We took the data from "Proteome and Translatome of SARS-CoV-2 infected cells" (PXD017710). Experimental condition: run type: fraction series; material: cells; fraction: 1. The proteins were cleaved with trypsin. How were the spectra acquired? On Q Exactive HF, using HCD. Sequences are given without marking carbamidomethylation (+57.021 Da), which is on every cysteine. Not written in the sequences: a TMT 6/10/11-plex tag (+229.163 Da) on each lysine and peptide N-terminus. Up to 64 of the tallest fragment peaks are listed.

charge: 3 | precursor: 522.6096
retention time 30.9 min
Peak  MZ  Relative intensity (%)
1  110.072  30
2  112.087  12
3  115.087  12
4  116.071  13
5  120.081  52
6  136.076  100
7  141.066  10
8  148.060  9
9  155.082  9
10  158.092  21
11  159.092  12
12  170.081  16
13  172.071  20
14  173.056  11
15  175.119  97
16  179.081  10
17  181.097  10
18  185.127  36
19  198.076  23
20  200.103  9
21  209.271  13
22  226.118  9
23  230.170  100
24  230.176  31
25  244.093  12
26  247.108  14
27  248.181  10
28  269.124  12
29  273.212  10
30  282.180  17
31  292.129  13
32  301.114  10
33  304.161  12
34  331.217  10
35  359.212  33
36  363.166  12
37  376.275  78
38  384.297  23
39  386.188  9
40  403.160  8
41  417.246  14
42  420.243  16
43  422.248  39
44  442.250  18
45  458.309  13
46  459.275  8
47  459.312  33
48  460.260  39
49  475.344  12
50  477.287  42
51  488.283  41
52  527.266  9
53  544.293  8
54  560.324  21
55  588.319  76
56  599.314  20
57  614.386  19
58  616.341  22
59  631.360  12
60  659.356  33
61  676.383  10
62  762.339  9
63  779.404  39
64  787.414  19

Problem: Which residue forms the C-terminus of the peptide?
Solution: Arginine, R.

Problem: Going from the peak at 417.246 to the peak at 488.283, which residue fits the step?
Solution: Peak-to-peak difference 71.037; matches alanine (A), residue mass 71.037.

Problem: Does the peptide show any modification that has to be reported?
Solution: Negative.

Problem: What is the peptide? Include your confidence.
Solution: ETQAQYQALER (confidence 0.99)

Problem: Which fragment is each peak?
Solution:
Imm-R-NH3: 112.087
Imm-Y: 136.076
y1-NH3: 158.092
y1: 175.119
internal AL: 185.127
internal QA: 200.103
whole tag: 230.170
internal QY: 292.129
y2: 304.161
a1: 331.217
b1: 359.212
internal AQY: 363.166
y3: 417.246
b2-H2O: 442.250
b2: 460.260
y4: 488.283
a3: 560.324
b3: 588.319
y5-NH3: 599.314
y5: 616.341
a4: 631.360
b4: 659.356
y6: 779.404
b5: 787.414

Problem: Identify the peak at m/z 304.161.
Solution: Peak at m/z 304.161, assigned y2: the last 2 residues (ER), charge 1+.

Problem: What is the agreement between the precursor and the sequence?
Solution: Taking 522.6089 as the calculated m/z, the error equals +1.4 ppm.

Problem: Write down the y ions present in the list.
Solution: y1, y2, y3, y4, y5 and y6.